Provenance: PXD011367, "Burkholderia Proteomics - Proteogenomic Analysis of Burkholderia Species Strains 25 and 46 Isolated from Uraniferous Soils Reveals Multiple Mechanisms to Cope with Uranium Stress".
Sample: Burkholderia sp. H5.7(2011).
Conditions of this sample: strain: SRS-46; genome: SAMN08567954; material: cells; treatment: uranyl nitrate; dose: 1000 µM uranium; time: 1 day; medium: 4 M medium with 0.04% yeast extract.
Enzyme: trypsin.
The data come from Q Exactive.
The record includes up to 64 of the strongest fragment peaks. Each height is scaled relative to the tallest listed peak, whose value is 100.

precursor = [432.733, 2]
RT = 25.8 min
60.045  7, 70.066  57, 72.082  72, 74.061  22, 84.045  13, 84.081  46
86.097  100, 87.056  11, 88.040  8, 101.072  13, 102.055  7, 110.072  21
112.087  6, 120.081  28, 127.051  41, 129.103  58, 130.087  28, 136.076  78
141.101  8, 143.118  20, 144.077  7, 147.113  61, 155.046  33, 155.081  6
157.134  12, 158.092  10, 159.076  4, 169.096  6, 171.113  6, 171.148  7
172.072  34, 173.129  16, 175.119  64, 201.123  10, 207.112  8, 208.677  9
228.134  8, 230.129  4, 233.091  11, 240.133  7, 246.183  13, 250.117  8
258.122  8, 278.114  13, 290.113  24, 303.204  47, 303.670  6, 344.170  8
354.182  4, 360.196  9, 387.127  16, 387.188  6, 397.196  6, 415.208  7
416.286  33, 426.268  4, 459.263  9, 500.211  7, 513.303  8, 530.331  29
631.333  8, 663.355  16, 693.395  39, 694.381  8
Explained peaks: y1 +K (147.113) | y2 +V (246.183) | y3 +G (303.204) | y4 +I (416.286) | y5 +N (530.331) | y6 +Y (693.395) | b2 +GN (172.072) | y1-H2O (129.103) | y1-NH3 (130.087) | y5-NH3 (513.303) | b2-NH3 (155.046) | a2 (144.077) | internal IG-CO (143.118) | internal IG (171.113) | internal NI (228.134) | internal NY-CO (250.117) | internal NY (278.114) | V immonium (72.082) | K-NH3 immonium (84.081) | L/I immonium (86.097) | N immonium (87.056) | Y immonium (136.076)
Top hit: GNYNIGVK
Confidence in the match: 0.99
Molecular formula: C38H61N11O12
Calculated monoisotopic mass: 863.4501 Da
Intensity explained: 58%
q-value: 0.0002
Stretches of unproven order: G1-N2